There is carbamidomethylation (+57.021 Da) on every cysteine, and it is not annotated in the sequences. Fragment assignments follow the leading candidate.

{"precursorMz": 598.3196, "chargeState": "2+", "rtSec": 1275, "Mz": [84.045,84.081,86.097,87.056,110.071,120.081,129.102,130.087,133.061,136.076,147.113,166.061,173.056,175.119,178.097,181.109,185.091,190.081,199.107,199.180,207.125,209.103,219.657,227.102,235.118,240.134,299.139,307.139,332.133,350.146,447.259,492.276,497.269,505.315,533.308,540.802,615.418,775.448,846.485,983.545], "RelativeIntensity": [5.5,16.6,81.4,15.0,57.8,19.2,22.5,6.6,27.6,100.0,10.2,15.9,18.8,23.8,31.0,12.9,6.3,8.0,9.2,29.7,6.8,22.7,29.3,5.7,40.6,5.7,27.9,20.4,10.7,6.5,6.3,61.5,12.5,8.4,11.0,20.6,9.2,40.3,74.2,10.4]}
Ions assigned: 86.097 is L/I immonium; 110.071 is H immonium; 175.119 is y1+; 181.109 is HA-CO internal; 185.091 is a2+; 207.125 is PH-CO internal; 209.103 is HA internal; 235.118 is PH internal; 332.133 is b3-H2O+; 350.146 is b3+; 492.276 is y8++; 540.802 is y9++; 615.418 is y5+; 775.448 is y6+; 846.485 is y7+; 983.545 is y8+
Matches:
1) DPHACTILLR, 0.99
Monoisotopic mass: 1194.6179 Da
Share of listed intensity explained: 51%
Organism: Plasmodium falciparum
Neutral mass: 1194.625 Da
Residues whose order the peaks leave open: T6-L9

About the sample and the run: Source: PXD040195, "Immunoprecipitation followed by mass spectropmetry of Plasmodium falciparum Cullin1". Sample from Plasmodium falciparum 3D7. Sample conditions: material: parasite lysate (asexual erythrocytic stages); genotype: GFP-expressing control; treatment: GFP-Trap immunoprecipitation; time: asynchronous culture; medium: RPMI 1640-albumax with human erythrocytes; extract: GFP-Trap eluate, in-gel tryptic digest. Proteins were cut into peptides with trypsin. Acquisition details: instrument Q Exactive HF, fragmentation HCD.